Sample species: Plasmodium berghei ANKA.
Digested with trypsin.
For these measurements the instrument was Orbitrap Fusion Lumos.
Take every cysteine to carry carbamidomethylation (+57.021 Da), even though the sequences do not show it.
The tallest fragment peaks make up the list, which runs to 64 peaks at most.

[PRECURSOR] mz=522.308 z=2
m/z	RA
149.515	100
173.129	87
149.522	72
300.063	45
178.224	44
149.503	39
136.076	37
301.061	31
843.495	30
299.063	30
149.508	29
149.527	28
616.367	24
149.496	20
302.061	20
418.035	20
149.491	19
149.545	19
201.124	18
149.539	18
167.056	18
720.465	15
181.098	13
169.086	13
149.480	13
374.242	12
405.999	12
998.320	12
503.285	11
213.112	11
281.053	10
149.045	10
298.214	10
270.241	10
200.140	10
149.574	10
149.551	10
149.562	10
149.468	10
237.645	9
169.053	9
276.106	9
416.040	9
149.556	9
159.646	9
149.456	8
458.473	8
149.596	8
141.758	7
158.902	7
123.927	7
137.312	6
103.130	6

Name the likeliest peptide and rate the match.
SINLIENLK 0.98

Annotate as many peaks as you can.
173.129 -> a2; 201.124 -> b2; 374.242 -> y3; 503.285 -> y4; 616.367 -> y5; 843.495 -> y7

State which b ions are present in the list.
b2.

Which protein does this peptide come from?
Dynein heavy chain, putative (PBANKA_0214000, A0A509ADV1), residues 3730 to 3738.

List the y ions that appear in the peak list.
y3, y4, y5 and y7.

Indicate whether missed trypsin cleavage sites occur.
Missed sites: 0.